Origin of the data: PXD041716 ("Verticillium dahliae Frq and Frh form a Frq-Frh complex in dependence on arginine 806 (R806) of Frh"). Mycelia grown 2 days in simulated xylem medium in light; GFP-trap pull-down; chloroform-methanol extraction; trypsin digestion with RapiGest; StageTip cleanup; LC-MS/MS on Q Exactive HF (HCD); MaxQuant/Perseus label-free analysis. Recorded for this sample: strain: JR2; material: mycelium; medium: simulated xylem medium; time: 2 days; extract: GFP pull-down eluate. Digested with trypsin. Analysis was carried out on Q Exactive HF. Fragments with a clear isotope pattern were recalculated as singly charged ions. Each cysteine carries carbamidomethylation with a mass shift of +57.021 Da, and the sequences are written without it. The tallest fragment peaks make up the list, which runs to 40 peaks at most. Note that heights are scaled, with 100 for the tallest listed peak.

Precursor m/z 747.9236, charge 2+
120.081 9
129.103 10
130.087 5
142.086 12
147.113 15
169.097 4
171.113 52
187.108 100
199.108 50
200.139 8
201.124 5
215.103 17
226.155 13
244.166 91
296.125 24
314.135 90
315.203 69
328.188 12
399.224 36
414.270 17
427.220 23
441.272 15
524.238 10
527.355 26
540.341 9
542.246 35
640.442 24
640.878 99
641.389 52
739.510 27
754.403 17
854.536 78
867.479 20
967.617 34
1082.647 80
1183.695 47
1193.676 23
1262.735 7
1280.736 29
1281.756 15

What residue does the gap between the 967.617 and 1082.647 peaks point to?
The spacing of 115.030 matches aspartate (D), whose residue mass is 115.027.

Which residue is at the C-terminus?
Lysine (K).

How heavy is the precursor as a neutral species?
The m/z less the proton mass (1.00728), all multiplied by 2, is 1493.833 Da.

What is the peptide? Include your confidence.
1. DVPTDIDVILVAPK - 99%

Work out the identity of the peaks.
y1-H2O 129.103, y1-NH3 130.087, y1 147.113, int AP 169.097, int VA 171.113, a2 187.108, int PT 199.108, b2 215.103, y2-H2O 226.155, y2 244.166, int PTD-H2O 296.125, int PTD 314.135, y3 315.203, int IDV 328.188, y4 414.270, int PTDI 427.220, int IDVI 441.272, y5 527.355, int PTDID 542.246, y6 640.442, y12++ 640.878, y7 739.510, y8 854.536, y9 967.617, y10 1082.647, y11 1183.695, y12-H2O 1262.735

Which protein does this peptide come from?
Ketol-acid reductoisomerase, mitochondrial (BJF96_g7234, A0A2J8BXJ1), residues 191 to 204.